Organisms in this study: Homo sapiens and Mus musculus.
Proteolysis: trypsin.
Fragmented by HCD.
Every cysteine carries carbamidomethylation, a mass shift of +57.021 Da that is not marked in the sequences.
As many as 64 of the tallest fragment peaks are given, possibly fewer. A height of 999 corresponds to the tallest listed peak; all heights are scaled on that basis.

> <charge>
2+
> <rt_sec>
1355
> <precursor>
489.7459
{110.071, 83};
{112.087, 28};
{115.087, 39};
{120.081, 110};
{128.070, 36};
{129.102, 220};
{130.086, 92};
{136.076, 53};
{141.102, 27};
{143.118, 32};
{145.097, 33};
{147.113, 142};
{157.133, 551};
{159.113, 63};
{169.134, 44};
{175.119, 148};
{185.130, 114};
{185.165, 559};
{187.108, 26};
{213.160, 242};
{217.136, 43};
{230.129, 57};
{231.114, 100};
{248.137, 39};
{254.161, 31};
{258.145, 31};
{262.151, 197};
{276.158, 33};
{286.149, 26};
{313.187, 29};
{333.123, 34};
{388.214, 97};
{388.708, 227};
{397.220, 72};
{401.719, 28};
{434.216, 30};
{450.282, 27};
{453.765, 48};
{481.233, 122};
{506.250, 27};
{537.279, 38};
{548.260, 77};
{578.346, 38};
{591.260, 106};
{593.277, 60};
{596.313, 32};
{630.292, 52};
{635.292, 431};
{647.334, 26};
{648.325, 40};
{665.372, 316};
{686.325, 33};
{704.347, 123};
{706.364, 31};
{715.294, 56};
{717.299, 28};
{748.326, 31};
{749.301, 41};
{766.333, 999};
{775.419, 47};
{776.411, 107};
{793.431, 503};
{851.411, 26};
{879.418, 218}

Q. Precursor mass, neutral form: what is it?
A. 977.477 Da [(m/z − 1.00728) × 2].

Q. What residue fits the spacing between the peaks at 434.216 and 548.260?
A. Gap of 114.044 observed, consistent with residue mass 114.043 for asparagine (N).

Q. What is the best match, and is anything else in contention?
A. VLMSNMQR (confidence 0.99)

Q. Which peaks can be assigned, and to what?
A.
immonium R-17	112.087
y1	175.119
a2	185.165
b2	213.160
y2-17	286.149
internal-MSN	333.123
y3	434.216
p-17^2+	481.233
y4	548.260
y5	635.292
y6-18	748.326
y6-17	749.301
y6	766.333
y7	879.418

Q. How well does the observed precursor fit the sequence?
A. Calc. m/z 489.7466, error -1.4 ppm.